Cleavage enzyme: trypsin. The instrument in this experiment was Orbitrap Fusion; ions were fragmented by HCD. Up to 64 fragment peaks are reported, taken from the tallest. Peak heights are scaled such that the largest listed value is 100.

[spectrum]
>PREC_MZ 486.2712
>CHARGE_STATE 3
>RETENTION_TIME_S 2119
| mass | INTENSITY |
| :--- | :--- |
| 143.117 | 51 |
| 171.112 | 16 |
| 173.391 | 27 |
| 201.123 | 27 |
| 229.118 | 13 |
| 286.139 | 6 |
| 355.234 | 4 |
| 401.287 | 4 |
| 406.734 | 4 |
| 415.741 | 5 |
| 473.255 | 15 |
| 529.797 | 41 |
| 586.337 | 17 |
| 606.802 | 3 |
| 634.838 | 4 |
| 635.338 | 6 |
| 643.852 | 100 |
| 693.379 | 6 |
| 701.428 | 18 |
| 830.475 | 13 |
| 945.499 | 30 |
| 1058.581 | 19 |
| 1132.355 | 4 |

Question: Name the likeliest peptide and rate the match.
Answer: {"AVDILDEGKDLLR": "99%"}

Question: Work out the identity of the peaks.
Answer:
y11²⁺: 643.85
a2: 143.12
y9²⁺: 529.80
y8: 945.50
DI-CO internal: 201.12
y9: 1058.58
y6: 701.43
y10²⁺: 586.34
b2: 171.11
y8²⁺: 473.26
y7: 830.48
DI internal: 229.12
y12²⁺: 693.38
b3: 286.14
y11-NH3²⁺: 635.34
y7²⁺: 415.74
y3: 401.29
y7-H2O²⁺: 406.73
y11-H2O²⁺: 634.84

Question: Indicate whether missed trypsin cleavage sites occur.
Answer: No cut occurred after K9, so the count is 1.

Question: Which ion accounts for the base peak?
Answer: At m/z 643.852 the ion is y11²⁺, which denotes the last 11 residues (DILDEGKDLLR), charge 2+.

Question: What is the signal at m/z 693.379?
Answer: m/z 693.379 corresponds to y12²⁺, i.e. the last 12 residues (VDILDEGKDLLR), charge 2+.

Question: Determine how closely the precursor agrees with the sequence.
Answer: Calc. m/z 486.2717, error -1.1 ppm.